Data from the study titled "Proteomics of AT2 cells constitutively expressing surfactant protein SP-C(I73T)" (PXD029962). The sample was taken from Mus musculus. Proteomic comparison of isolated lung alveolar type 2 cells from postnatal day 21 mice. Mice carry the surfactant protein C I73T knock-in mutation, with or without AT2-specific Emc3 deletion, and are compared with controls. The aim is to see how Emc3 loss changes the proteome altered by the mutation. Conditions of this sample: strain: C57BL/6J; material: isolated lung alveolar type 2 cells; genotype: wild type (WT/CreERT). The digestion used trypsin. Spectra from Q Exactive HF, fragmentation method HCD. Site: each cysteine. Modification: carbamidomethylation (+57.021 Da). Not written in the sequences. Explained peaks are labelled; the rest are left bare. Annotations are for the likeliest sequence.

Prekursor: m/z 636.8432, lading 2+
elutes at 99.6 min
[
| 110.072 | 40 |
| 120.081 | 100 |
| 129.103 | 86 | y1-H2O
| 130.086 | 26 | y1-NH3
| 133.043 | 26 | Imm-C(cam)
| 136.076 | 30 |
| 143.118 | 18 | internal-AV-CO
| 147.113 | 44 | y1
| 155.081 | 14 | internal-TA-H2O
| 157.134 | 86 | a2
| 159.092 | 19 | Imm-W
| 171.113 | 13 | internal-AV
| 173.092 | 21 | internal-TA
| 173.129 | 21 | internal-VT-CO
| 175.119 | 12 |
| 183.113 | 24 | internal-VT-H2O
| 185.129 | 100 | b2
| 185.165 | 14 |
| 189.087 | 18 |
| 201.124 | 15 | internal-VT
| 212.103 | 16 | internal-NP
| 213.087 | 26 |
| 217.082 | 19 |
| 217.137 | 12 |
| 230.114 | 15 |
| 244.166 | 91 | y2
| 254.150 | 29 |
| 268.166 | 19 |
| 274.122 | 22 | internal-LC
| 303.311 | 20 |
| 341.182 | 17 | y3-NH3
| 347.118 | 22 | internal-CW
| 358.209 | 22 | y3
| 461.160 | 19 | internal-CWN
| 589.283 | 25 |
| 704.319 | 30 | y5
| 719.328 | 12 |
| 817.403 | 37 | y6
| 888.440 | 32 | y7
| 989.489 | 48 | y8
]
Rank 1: LAVTALCWNPK
Assignment confidence: near certain
Precursor mass error: +1.7 ppm; Explained intensity: 69%; Backbone bonds with an ion: 8 of 10; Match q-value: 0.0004; Precursor neutral mass: 1271.672 Da